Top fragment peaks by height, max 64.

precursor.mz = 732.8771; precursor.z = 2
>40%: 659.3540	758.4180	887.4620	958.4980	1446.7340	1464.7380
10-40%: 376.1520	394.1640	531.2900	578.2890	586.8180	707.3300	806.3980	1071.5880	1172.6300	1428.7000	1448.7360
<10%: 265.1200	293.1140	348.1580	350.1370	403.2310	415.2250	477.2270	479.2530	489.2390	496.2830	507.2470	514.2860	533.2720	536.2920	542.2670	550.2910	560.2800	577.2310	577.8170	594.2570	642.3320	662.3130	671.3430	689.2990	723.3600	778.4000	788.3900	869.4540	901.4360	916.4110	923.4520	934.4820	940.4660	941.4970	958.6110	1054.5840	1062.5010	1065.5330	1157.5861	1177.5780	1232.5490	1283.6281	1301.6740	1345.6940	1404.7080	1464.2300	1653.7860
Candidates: {"YETLAEVQQDLR": "99%"}
Modified residues: none
Elemental formula: C63H101N17O23
Calculated monoisotopic mass: 1463.7256 Da
Mass error: +9.6 ppm
Bonds covered: 9 of 11
Peak labels: [(403.2310, "y3"), (531.2900, "y4"), (659.3540, "y5"), (758.4180, "y6"), (887.4620, "y7"), (958.4980, "y8"), (1071.5880, "y9"), (536.2920, "y9²⁺"), (1172.6300, "y10"), (586.8180, "y10²⁺"), (1301.6740, "y11"), (293.1140, "b2"), (394.1640, "b3"), (507.2470, "b4"), (578.2890, "b5"), (707.3300, "b6"), (806.3980, "b7"), (869.4540, "y7-H2O"), (577.8170, "y10-H2O²⁺"), (376.1520, "b3-H2O"), (489.2390, "b4-H2O"), (788.3900, "b7-H2O"), (265.1200, "a2"), (479.2530, "a4"), (550.2910, "a5"), (778.4000, "a7"), (1464.7380, "precursor")]

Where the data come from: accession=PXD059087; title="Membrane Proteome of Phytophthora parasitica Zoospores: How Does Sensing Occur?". In terms of species, the sample is from Phytophthora nicotianae. The sample: material: zoospore flagella membrane fraction; time: zoospore stage; medium: V8 liquid medium, then 2% water agar for 7 days, zoospores released in water; extract: membrane-enriched (Mem-PER), SDS-PAGE gel band in-gel tryptic digest. Protease for the digest: trypsin. These spectra were measured on timsTOF Pro.